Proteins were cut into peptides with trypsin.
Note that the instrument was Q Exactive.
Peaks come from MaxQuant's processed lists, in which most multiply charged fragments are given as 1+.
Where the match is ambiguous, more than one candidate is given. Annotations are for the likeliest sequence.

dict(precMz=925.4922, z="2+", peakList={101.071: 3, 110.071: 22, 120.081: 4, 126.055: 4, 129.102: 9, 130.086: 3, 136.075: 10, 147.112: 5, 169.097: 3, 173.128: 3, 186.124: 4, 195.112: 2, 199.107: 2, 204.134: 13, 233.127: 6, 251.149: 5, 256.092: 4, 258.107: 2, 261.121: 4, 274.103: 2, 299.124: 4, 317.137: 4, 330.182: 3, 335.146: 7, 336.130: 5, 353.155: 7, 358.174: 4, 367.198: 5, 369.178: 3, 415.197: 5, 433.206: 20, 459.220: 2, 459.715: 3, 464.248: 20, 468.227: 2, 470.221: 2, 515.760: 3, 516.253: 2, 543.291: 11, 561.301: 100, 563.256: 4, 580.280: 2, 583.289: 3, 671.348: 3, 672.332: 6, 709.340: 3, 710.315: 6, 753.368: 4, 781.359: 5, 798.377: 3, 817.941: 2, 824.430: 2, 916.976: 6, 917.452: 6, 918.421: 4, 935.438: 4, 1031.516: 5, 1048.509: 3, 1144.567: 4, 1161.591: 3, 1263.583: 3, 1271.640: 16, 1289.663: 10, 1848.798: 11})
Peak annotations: 101.071 a_1, 110.071 immonium H, 120.081 immonium F, 129.102 y_1-H2O, 130.086 y_1-NH3, 136.075 immonium Y, 147.112 y_1, 186.124 y_2-H2O, 195.112 PP internal, 204.134 y_2, 233.127 PY-CO internal, 251.149 HL internal, 261.121 PY internal, 335.146 b_3-H2O, 336.130 b_3-NH3, 353.155 b_3, 358.174 PPY internal, 367.198 y_3, 415.197 PPYG internal, 459.220 b_8-H2O^2+, 459.715 b_8-NH3^2+, 464.248 y_4, 468.227 b_8^2+, 515.760 b_9-H2O^2+, 516.253 b_9-NH3^2+, 561.301 y_5, 563.256 b_5-NH3, 580.280 b_5, 672.332 y_6-NH3, 709.340 b_6-H2O, 710.315 b_6-NH3, 781.359 b_7-NH3, 798.377 b_7, 817.941 y_14^2+, 916.976 p-NH3^2+, 918.421 b_8-NH3, 935.438 b_8, 1031.516 b_9-NH3, 1048.509 b_9, 1144.567 b_10-NH3, 1161.591 b_10, 1271.640 b_11-H2O, 1289.663 b_11
Proposed sequence: QSHLNFAHLLQPPYGK
Certainty: confident
Elemental formula: C86H128N24O22
Calculated mass: 1848.9635 Da
Precursor error: +3.4 ppm
Neutral mass: 1848.970 Da
Stretches of unproven order: Q1-S2, L4-N5, F6-A7